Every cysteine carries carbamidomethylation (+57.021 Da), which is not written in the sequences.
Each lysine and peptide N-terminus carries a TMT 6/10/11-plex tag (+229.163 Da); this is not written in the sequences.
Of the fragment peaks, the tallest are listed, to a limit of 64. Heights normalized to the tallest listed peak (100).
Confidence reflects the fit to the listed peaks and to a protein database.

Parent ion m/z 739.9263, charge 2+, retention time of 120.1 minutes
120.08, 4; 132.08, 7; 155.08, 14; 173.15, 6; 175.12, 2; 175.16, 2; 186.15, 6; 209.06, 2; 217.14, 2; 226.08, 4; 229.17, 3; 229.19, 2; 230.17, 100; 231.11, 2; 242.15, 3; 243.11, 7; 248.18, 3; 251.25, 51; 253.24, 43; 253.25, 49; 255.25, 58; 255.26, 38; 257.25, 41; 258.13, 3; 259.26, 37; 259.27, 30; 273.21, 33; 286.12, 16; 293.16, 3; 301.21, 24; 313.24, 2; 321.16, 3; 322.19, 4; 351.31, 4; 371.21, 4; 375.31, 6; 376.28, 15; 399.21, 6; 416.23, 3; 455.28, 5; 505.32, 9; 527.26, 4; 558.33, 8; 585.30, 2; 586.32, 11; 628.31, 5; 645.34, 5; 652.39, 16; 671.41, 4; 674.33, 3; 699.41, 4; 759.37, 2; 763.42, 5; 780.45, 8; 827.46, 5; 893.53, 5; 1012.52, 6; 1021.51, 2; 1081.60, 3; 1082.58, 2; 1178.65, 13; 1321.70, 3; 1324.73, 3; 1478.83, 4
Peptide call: APGMLQFEK [secure]
PTMs: only the fixed ones; Chemical formula: C62[13C]8H113N13[15N]2O17S; Calculated mass: 1477.8369 Da; Error: +0.8 ppm; Matched intensity: 39%; Backbone bonds with an ion: 8 of 8; Neutral mass: 1477.838 Da; Residues whose order the peaks leave open: none
Annotated peaks: 230.17 [cleaved tag]; 273.21 [a1]; 301.21 [b1]; 286.12 [internal PGM]; 652.39 [y3]; 376.28 [y1]; 1178.65 [y8]; 586.32 [b4]; 505.32 [y2]; 780.45 [y4]; 558.33 [a4]; 399.21 [internal PGML]; 893.53 [y5]; 827.46 [b6]; 455.28 [b3]; 763.42 [y4-17]; 699.41 [b5]; 527.26 [internal PGMLQ]; 120.08 [immonium F]; 671.41 [a5]; 1081.60 [y7]; 674.33 [internal PGMLQF]

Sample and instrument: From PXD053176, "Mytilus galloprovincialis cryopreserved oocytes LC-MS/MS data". Source species: Mytilus galloprovincialis. Protein extraction, acetone precipitation, TCEP reduction, iodoacetamide alkylation, trypsin digestion, TMT10plex labelling, multiplexing and pre-fractionation into 8 fractions; LC-ESI-MS/MS on an LTQ Orbitrap Elite. Experimental condition: material: oocytes; multiplexed conditions: seawater control, DMSO 1.5 M, ethylene glycol 1.5 M, each cryoprotectant with flash freezing or monitored slow freezing; fraction: 6. The protease here was trypsin. The mass spectrometer was LTQ Orbitrap Elite.